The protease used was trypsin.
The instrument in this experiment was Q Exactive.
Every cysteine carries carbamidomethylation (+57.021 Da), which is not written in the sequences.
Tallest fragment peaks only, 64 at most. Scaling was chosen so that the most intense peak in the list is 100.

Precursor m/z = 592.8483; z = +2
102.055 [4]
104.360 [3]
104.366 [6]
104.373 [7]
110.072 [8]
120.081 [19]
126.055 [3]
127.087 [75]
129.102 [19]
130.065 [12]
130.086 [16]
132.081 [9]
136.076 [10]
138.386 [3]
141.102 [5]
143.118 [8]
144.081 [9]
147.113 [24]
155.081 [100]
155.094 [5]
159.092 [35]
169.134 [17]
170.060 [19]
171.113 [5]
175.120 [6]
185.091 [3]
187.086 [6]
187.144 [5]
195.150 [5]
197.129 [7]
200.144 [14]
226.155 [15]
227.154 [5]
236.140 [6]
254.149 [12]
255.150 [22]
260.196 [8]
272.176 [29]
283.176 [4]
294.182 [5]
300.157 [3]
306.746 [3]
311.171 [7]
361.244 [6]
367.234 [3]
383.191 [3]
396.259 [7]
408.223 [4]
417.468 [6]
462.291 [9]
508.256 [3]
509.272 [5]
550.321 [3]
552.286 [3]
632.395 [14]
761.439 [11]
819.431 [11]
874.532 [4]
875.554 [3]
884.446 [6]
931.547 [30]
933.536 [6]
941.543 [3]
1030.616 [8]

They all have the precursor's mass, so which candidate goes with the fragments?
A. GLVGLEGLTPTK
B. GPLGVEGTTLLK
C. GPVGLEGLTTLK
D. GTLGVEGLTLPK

It is C, GPVGLEGLTTLK. The b and y ion matches total 2 for A, 6 for B, 12 for C and 2 for D.

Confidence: 0.99
Peak labels: 155.081: b2, 127.087: a2, 931.547: y9, 147.113: y1, 129.102: y1-H2O, 169.134: int PV-CO, 130.086: y1-NH3, 226.155: a3, 632.395: y6, 254.149: b3, 761.439: y7, 462.291: y4, 1030.616: y10, 143.118: int GL-CO, 260.196: y2, 311.171: b4, 197.129: int PV, 236.140: b3-H2O, 361.244: y3, 171.113: int GL, 102.055: imm. E, 283.176: a4, 874.532: y8, 300.157: int GLE, 367.234: int PVGL